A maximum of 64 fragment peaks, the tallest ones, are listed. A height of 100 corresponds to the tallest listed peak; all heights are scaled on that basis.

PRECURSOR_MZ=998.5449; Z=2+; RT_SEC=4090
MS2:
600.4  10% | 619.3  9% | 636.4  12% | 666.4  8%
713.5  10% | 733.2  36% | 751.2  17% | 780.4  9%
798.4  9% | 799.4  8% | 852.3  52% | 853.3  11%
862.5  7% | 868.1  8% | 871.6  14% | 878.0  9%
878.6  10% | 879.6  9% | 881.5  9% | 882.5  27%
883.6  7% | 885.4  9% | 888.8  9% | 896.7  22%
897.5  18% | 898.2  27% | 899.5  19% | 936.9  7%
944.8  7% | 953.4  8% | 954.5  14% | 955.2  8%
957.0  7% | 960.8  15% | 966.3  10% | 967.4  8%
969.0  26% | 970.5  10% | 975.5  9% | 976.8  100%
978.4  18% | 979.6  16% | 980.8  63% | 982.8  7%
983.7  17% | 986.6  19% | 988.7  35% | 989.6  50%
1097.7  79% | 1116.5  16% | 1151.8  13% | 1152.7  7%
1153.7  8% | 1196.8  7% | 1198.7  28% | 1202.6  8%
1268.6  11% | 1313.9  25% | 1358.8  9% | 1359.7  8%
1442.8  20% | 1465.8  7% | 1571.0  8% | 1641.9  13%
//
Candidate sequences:
- QLLAQEDTPEGTIAQILR (0.99)
Modifications: none; Calculated mass: 1995.0637 Da; Explained intensity: 31%; Bond coverage: 9 of 17; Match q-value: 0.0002; Neutral mass: 1995.075 Da; Residues the ladder does not order: Q1-L2, E6-D7, P9-E10, G11-T12, A14-R18
Annotated peaks:
600.4	y5
713.5	y6
871.6	y8
1097.7	y10
1198.7	y11
1442.8	y13
1571.0	y14
1641.9	y15
878.0	y16(2+)
798.4	b7
899.5	b8
666.4	b6-NH3
780.4	b7-H2O
881.5	b8-H2O
882.5	b8-NH3
978.4	b9-H2O
989.6	precursor-H2O(2+)
883.6	b8-NH3 13C

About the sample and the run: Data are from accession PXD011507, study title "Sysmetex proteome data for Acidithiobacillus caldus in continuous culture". Sample source (organism): Acidithiobacillus caldus. Sample conditions: strain: DSM 8584; genome: GCF_000175575.2; setting: axenic continuous culture, 38 °C; medium: Mackintosh basal salt medium with 5 mM potassium tetrathionate, pH 2.0. Digestion protease: trypsin. Data were collected with CID fragmentation on LTQ Orbitrap Elite. Expect fragment mass errors of up to 0.5 m/z.